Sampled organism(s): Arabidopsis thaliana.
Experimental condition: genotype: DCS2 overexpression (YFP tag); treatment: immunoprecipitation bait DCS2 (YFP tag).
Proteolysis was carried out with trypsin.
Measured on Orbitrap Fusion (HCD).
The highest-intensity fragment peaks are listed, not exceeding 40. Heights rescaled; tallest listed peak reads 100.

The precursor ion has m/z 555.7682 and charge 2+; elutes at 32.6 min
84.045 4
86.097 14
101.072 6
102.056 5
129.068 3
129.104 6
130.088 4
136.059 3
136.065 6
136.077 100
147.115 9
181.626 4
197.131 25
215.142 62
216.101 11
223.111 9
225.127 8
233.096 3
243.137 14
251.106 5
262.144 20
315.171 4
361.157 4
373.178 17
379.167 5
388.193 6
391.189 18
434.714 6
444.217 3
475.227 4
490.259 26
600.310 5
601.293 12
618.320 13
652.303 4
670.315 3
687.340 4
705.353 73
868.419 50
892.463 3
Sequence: ELYSQVEDK
Certainty: very strong
Next best: none in contention
Monoisotopic mass: 1109.5241 Da; Precursor mass error: -2.0 ppm; Bond coverage: 7 of 8; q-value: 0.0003; Protein match: Magnesium-chelatase subunit ChlH, chloroplastic (CHLH, Q9FNB0); Location: 1367-1375; Organism: Arabidopsis thaliana; Measured neutral mass: 1109.522 Da; Order taken from the database: E1-L2
Annotated peaks:
84.045 4 E-18 immonium
86.097 14 L/I immonium
101.072 6 Q immonium
102.056 5 a1
129.068 3 ?
129.104 6 y1-18
130.088 4 y1-17
136.059 3 ?
136.065 6 ?
136.077 100 Y immonium
147.115 9 y1
181.626 4 ?
197.131 25 ?
215.142 62 a2
216.101 11 int SQ
223.111 9 int YS-28
225.127 8 b2-18
233.096 3 int YS-18
243.137 14 b2
251.106 5 int YS
262.144 20 y2
315.171 4 int SQV
361.157 4 int YSQ-18
373.178 17 y3-18
379.167 5 int YSQ
388.193 6 b3-18
391.189 18 y3
434.714 6 y7^2+
444.217 3 int SQVE
475.227 4 b4-18
490.259 26 y4
600.310 5 y5-18
601.293 12 y5-17
618.320 13 y5
652.303 4 ?
670.315 3 ?
687.340 4 y6-18
705.353 73 y6
868.419 50 y7
892.463 3 ?